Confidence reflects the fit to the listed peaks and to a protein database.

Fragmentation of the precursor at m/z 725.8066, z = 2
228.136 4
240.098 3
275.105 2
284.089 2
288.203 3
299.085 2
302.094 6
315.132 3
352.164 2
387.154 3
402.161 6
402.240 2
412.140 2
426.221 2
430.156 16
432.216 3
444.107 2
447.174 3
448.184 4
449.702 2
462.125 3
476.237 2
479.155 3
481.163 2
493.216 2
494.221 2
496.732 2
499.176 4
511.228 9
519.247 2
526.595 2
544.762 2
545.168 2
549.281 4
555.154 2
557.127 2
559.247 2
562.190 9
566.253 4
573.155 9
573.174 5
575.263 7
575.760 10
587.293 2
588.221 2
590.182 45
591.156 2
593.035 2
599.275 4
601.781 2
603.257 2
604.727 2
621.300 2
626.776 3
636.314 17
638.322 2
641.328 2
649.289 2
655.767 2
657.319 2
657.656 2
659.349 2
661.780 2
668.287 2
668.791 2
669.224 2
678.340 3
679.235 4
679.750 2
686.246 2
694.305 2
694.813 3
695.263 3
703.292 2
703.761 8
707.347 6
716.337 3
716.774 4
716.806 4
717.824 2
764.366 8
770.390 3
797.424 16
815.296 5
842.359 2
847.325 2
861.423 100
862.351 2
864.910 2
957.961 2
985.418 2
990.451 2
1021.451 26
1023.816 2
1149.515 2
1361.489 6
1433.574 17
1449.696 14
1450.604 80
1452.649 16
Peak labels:
mz,ion
288.203,y(2) +LR
402.240,y(3) +N
549.281,y(4) +M[Oxidation]
636.314,y(5) +S
707.347,y(6) +A
764.366,y(7) +G
861.423,y(8) +P
1021.451,y(9) +C[Carbamidomethyl]
511.228,y(9) 2+
1149.515,y(10) +Q
575.263,y(10) 2+
668.287,y(12) 2+ +GE
302.094,b(3) +DGE
430.156,b(4) +Q
590.182,b(5) +C[Carbamidomethyl]
815.296,b(8) +PGA
797.424,y(8)-CH4SO
566.253,y(10)-H2O 2+
284.089,b(3)-H2O
412.140,b(4)-H2O
573.155,b(5)-NH3
669.224,b(6)-H2O
402.161,a(4)
562.190,a(5)
716.806,precursor-H2O 2+
1450.604,precursor
575.760,y(10) 2+ 13C
668.791,y(12) 2+ 13C
Best match: DGEQC[Carbamidomethyl]PGASM[Oxidation]NLR
Reliability: very high
Other possibilities: none
Calculated mass: 1449.5977 Da
Mass error: +0.7 ppm
Explained intensity: 65%
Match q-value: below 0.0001
Source protein: 2-isopropylmalate synthase (leuA, B2ULC1)
Residues: 14-26
Neutral mass: 1449.599 Da

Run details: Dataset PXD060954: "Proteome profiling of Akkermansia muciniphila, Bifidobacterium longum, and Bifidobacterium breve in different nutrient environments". Sample from Akkermansia muciniphila ATCC BAA-835. Sample details: strain: ATCC BAA-835; treatment: monoculture; medium: BHI base medium; material: cell pellet; time: 24 h. Digestion: trypsin. What were the spectra measured on? timsTOF Pro.